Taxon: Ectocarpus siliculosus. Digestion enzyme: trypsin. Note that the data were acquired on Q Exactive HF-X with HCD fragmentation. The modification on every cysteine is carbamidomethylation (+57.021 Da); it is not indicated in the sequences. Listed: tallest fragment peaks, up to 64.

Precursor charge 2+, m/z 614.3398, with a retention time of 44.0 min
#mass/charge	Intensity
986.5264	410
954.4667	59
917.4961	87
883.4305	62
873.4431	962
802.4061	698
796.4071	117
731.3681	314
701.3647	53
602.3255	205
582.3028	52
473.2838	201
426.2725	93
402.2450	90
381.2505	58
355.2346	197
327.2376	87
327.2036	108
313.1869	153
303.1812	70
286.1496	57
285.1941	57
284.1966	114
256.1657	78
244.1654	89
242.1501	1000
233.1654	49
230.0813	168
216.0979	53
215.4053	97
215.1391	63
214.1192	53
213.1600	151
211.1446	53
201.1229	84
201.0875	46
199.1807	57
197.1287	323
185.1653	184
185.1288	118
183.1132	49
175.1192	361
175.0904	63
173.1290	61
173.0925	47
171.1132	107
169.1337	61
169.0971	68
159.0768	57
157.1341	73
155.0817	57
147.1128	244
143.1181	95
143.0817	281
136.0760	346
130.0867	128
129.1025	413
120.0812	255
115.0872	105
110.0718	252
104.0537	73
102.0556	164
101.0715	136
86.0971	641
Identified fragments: y(1) at 175.12 | y(2) at 303.18 | y(3) at 402.25 | y(4) at 473.28 | y(5) at 602.33 | y(6) at 731.37 | y(7) at 802.41 | y(8) at 873.44 | y(9) at 986.53 | b(2) at 143.08 | b(3) at 242.15 | b(4) at 355.23 | b(5) at 426.27 | y(2)-NH3 at 286.15 | a(2) at 115.09 | a(4) at 327.24 | int. AV-CO at 143.12 | int. LA-CO at 157.13 | int. AV at 171.11 | int. AE-CO at 173.09 | int. LA at 185.13 | int. VL-CO at 185.17 | int. AE at 201.09 | int. VL at 213.16 | int. LAA at 256.17 | int. AVL at 284.20 | imm L/I at 86.10 | imm Q at 101.07 | imm E at 102.06
Leading candidate: AAVLAAEEAVQR (0.99)
Theoretical neutral mass: 1226.6619 Da
Error: +2.6 ppm
Protein match: acyl-CoA oxidase (ACX, D7FYQ4)
Residues: 267-278
Stretches of unproven order: none